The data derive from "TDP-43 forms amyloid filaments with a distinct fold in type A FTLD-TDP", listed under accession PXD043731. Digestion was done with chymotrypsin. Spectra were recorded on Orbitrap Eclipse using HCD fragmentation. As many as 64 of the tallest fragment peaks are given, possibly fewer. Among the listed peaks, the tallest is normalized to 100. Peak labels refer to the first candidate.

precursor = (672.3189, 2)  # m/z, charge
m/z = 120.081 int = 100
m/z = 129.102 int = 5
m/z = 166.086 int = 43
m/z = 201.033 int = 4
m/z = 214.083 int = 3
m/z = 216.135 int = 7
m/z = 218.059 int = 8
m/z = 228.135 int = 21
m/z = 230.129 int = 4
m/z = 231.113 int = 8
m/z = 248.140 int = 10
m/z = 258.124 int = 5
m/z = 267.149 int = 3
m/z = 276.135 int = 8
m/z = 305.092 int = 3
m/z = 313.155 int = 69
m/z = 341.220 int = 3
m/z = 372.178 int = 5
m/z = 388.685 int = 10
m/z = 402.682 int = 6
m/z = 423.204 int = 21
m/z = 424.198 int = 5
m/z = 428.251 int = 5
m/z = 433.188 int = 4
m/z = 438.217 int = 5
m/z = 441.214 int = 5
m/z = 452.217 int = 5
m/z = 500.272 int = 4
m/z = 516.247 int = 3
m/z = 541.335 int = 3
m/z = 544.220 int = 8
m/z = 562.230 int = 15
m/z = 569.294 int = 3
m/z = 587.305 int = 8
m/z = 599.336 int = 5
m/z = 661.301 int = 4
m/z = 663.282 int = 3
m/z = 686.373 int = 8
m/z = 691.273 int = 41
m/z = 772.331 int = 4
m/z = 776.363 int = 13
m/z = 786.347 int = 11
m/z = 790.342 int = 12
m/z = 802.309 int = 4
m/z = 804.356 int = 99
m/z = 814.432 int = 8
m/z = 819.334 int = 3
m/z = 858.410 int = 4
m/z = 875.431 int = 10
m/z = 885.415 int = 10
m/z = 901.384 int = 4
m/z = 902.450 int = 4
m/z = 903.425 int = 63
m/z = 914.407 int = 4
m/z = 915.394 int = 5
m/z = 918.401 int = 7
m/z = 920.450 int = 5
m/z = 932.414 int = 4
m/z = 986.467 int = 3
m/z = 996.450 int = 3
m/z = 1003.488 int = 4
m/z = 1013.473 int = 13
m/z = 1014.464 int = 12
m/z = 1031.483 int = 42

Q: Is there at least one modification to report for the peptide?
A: Yes, record carbamidomethylation on C2.

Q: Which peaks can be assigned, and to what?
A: y1 +F (166.086) | y2 +F (313.155) | y3 +Q (441.214) | b2 +GC(+57.02) (218.059) | b3 +S (305.092) | b4 +K (433.188) | b5 +E (562.230) | b6 +E (691.273) | b7 +I (804.356) | b7^2+ (402.682) | b8 +V (903.425) | b8^2+ (452.217) | b9 +Q (1031.483) | b9^2+ (516.247) | y3-H2O (423.204) | b5-H2O (544.220) | b7-H2O (786.347) | b8-H2O (885.415) | b9-H2O (1013.473) | b9-NH3 (1014.464) | a6 (663.282) | a7 (776.363) | a8 (875.431) | a9 (1003.488) | internal SK (216.135) | internal VQ (228.135) | internal QF-CO (248.140) | internal QF (276.135) | internal IVQ (341.220) | internal EEI (372.178) | internal KEEI (500.272) | F immonium (120.081)

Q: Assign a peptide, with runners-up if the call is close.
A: GC(+57.02)SKEEIVQFF
How sure: 99%

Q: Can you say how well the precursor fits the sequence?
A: Error in ppm: +0.4 (calculated m/z 672.3186).

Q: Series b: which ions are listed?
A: b2, b3, b4, b5, b6, b7, b8 and b9.

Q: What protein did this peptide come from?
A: Heterogeneous nuclear ribonucleoprotein H (HNRNPH1, P31943), residues 121 to 131 (shared; other genes: 2).

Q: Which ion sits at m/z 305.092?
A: Peak m/z 305.092 -> b3: the first 3 residues (GCS), charge 1+.